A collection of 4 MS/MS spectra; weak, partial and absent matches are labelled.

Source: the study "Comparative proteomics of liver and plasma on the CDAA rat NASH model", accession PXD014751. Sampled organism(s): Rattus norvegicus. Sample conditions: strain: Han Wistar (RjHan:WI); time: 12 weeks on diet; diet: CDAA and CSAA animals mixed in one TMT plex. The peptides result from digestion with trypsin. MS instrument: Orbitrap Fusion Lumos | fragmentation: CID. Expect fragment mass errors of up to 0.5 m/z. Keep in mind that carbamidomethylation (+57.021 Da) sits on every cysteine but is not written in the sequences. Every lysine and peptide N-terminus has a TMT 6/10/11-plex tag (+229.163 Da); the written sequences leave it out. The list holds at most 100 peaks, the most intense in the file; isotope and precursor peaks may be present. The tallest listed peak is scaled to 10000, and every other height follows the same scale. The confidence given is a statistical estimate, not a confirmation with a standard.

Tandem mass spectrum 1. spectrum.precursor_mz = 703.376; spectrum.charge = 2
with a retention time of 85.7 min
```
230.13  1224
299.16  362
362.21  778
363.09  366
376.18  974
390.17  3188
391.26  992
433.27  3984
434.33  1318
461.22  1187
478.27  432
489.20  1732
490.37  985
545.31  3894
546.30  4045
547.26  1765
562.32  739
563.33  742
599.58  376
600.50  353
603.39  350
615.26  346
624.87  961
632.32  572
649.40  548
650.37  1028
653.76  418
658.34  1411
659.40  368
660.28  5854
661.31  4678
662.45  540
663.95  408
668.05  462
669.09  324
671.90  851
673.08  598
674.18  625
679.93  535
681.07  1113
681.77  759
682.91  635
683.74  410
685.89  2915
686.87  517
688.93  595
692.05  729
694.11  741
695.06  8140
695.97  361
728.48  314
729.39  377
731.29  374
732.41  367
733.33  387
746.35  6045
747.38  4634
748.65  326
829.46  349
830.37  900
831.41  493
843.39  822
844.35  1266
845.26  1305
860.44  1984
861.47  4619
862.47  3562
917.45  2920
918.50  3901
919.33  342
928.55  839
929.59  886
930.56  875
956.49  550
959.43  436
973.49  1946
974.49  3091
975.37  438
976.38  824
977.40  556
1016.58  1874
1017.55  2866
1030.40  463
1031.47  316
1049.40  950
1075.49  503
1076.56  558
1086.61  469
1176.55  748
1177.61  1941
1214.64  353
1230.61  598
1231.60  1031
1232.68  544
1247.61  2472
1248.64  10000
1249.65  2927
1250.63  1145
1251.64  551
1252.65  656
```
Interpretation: TVDQ[Deamidated]GVVSSQR - 0.65; or TVDQGVVSSQ[Deamidated]R - 0.15
Annotation, assuming the first: 390.17 is y3; 861.47 is y8; 976.38 is y9; 545.31 is b3; 731.29 is b5; 830.37 is b6; 929.59 is b7; 1016.58 is b8; 1231.60 is b10; 658.34 is y6-NH3; 843.39 is y8-H2O; 844.35 is y8-NH3; 959.43 is y9-NH3; 1086.61 is b9-NH3; 1214.64 is b10-NH3; 391.26 is y3 13C; 659.40 is y6-NH3 13C; 831.41 is b6 13C; 977.40 is y9 13C; 1232.68 is b10 13C

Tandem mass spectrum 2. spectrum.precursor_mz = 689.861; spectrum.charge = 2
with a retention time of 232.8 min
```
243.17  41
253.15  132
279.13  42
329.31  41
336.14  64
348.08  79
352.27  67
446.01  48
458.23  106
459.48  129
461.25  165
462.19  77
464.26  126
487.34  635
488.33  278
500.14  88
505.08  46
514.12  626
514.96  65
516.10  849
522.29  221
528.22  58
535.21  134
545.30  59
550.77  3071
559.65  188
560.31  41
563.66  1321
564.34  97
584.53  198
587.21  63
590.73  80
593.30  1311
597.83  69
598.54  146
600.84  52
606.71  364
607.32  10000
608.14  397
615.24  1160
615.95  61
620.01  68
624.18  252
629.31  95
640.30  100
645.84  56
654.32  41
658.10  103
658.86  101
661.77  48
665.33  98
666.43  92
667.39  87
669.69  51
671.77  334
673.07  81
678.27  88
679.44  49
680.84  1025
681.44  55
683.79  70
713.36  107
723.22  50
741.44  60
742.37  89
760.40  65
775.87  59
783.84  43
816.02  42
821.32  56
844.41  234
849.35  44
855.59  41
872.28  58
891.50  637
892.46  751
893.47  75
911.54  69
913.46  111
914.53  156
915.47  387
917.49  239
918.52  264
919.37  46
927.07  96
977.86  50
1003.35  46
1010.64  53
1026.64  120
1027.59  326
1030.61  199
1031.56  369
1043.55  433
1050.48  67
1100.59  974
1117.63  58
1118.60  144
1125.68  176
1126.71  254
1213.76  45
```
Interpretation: VAEEWAQGIF - 0.90
Annotation: 844.41 is b5; 915.47 is b6; 1043.55 is b7; 1100.59 is b8; 680.84 is p-H2O++

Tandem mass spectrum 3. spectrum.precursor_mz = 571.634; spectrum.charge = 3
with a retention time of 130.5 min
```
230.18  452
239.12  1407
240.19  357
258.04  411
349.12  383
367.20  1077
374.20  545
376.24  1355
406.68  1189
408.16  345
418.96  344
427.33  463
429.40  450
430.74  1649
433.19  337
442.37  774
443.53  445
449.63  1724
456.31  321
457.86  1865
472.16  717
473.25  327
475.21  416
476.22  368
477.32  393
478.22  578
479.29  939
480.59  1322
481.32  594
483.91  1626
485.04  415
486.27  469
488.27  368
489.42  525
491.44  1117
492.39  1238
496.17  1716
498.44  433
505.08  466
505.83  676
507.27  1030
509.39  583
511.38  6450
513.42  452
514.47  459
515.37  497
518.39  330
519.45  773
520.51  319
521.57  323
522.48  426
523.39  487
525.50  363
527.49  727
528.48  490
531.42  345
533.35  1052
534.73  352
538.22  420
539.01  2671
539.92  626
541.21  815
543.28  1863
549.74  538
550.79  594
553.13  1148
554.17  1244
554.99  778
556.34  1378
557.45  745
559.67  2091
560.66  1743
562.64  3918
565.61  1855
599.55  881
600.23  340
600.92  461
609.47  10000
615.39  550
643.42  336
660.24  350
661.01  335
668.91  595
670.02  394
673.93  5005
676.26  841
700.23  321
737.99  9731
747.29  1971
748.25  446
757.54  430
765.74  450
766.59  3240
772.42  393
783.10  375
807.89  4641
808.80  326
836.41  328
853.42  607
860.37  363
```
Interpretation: EMDAALKEQGY - 0.99
Annotation: 239.12 is y2; 367.20 is y3; 496.17 is y4; 853.42 is y5; 483.91 is y6++; 676.26 is b4; 747.29 is b5; 860.37 is b6; 430.74 is b6++; 609.47 is b7++; 673.93 is b8++; 737.99 is b9++; 766.59 is b10++; 565.61 is p-H2O+++; 748.25 is b5 13C

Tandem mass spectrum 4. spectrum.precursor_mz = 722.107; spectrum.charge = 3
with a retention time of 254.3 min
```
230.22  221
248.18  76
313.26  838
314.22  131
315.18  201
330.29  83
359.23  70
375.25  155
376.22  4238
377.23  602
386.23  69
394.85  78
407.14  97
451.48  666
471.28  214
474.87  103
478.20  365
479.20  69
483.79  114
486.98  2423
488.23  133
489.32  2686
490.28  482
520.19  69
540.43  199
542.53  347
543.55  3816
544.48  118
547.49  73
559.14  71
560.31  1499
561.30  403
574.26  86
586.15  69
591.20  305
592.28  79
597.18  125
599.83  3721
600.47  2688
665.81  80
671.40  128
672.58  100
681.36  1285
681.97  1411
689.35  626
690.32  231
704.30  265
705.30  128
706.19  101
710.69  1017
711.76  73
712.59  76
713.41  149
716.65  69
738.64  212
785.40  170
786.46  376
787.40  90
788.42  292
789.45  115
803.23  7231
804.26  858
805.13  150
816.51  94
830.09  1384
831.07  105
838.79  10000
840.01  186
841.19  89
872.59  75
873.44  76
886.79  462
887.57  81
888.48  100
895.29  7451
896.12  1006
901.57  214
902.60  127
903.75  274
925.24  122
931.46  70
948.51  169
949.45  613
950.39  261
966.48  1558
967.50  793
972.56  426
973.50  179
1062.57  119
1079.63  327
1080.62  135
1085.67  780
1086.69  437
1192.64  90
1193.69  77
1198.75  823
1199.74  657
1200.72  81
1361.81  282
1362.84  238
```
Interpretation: VAFLGALALIYNEALK - 0.99
Annotation: 376.22 is y1; 489.32 is y2; 560.31 is y3; 966.48 is y6; 1079.63 is y7; 788.42 is b6; 901.57 is b7; 972.56 is b8; 486.98 is b8++; 1085.67 is b9; 543.55 is b9++; 1198.75 is b10; 599.83 is b10++; 1361.81 is b11; 681.36 is b11++; 738.64 is b12++; 838.79 is b14++; 895.29 is b15++; 471.28 is y2-H2O; 786.46 is y5-NH3; 949.45 is y6-NH3; 803.23 is b13++ or y5; 377.23 is y1 13C; 490.28 is y2 13C; 561.30 is y3 13C; 787.40 is y5-NH3 13C; 789.45 is b6 13C; 902.60 is b7 13C; 950.39 is y6-NH3 13C; 967.50 is y6 13C; 973.50 is b8 13C; 1080.62 is y7 13C; 1086.69 is b9 13C; 1199.74 is b10 13C; 1362.84 is b11 13C